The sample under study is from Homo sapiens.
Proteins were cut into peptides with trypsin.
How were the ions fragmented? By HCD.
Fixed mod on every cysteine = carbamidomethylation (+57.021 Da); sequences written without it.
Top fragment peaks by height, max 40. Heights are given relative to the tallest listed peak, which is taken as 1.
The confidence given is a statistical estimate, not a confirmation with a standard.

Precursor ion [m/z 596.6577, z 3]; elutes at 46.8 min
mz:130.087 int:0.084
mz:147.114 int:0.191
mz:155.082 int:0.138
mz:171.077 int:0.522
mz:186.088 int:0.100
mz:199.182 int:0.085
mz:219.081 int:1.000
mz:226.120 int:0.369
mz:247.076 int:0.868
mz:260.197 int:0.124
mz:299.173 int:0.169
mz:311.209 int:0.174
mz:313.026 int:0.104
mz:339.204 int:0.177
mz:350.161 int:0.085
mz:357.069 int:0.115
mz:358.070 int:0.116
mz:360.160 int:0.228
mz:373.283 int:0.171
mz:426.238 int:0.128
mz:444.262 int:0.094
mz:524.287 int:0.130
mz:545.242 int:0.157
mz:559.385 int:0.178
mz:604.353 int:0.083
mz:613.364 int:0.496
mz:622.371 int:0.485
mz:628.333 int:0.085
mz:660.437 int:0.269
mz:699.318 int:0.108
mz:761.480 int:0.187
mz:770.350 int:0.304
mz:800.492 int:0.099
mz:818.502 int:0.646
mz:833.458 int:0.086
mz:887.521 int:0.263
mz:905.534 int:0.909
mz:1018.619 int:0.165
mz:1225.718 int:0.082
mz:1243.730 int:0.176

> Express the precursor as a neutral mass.
M = (m/z − 1.00728) × 3 = 1786.951 Da.

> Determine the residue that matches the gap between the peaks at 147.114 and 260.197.
They sit 113.083 apart, and that matches leucine or isoleucine (L/I) (residue mass 113.084).

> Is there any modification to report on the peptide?
No reportable modification.

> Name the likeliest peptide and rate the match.
DMIGQPGALSGTTSVLIK, probability 0.99

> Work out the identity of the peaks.
130.087 y1-NH3
147.114 y1
155.082 internal-PG
186.088 internal-GQ
219.081 a2
226.120 internal-QP
247.076 b2
260.197 y2
299.173 internal-IGQ
339.204 internal-PGAL
360.160 b3
373.283 y3
426.238 internal-PGALS
444.262 y9-H2O++
545.242 b5
559.385 y5
613.364 y13-H2O++
622.371 y13++
660.437 y6
699.318 b7
761.480 y7
770.350 b8
800.492 y8-H2O
818.502 y8
887.521 y9-H2O
905.534 y9
1018.619 y10
1225.718 y13-H2O
1243.730 y13

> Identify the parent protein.
Cadherin-19 (CDH19, Q9H159), residues 228 to 245.

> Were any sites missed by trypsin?
None present.